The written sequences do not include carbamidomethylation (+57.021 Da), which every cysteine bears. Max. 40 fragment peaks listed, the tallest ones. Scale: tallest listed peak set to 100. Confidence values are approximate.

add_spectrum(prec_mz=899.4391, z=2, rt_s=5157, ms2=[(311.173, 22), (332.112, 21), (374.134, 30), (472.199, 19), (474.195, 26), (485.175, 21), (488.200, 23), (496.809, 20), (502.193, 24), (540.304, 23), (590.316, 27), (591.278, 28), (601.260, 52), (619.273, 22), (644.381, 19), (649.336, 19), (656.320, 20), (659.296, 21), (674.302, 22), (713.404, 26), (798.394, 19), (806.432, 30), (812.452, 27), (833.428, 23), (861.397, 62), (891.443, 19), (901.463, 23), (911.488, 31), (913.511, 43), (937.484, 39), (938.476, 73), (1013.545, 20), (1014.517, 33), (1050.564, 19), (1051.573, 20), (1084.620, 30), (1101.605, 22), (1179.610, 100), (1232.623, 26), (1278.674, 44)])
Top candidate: EFDQVEIMFEELLR
Reliability: fairly high, 90%
Could also be: nothing close
Modified residues: none | Elemental formula: C81H124N18O26S | Calculated mass: 1796.8655 Da | Mass error: -1.0 ppm | Explained intensity: 40% | Cleavages seen: 5 of 13 | Neutral mass: 1796.864 Da | Residues whose order the peaks leave open: E1-Q4, F9-R14
Identified fragments: 806.432 (y(6)), 937.484 (y(7)), 1050.564 (y(8)), 1179.610 (y(9)), 1278.674 (y(10)), 619.273 (b(5)), 861.397 (b(7)), 374.134 (b(3)-18), 502.193 (b(4)-18), 601.260 (b(5)-18), 591.278 (a(5)), 1051.573 (y(8) M+1)

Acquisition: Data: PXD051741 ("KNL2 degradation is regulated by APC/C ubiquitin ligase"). Taxon: Arabidopsis thaliana. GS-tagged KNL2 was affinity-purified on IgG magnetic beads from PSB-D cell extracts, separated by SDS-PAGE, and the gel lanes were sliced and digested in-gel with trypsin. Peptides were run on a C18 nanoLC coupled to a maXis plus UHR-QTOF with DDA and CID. Recorded for this sample: extract: IgG bead affinity purification, in-gel tryptic digest. The protein sample was treated with trypsin for digestion. The instrument was maXis.